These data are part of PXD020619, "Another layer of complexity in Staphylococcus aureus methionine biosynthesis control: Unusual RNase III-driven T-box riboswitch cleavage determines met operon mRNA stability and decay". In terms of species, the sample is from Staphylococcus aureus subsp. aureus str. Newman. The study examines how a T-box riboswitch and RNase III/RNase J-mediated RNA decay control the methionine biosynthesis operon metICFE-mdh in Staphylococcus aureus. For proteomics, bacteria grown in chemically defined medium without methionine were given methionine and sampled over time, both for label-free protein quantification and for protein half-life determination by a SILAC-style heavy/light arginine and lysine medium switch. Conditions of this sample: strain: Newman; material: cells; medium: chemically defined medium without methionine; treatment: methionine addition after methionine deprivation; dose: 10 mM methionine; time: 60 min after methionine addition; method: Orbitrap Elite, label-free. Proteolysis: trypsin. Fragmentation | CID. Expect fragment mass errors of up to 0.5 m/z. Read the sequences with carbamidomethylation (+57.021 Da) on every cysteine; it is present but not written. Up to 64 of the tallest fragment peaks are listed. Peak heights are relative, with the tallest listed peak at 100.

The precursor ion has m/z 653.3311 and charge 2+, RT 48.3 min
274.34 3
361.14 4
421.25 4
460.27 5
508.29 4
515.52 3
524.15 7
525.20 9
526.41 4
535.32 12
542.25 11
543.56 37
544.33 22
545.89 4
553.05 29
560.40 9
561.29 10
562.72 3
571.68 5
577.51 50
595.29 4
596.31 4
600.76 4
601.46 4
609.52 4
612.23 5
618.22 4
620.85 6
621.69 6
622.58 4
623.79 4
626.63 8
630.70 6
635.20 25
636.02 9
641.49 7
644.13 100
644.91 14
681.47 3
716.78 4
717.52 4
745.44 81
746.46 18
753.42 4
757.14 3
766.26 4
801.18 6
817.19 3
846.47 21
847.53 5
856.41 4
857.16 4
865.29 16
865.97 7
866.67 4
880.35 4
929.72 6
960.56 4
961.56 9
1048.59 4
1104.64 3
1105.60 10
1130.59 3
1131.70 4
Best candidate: SLGSN[Deamidated]TPINM[Oxidation]VR
Est. probability: 80%
Competing matches: anything else, probability 20%
Precursor neutral mass: 1304.648 Da
Fragment annotation: 274.34 = y2 | 421.25 = y3 | 535.32 = y4 | 745.44 = y6 | 846.47 = y7 | 961.56 = y8 | 1048.59 = y9 | 525.20 = y9²⁺ | 1105.60 = y10 | 460.27 = b5 | 561.29 = b6 | 1131.70 = b11 | 753.42 = b8-H2O | 644.13 = p-H2O²⁺ | 746.46 = y6 isotope | 847.53 = y7 isotope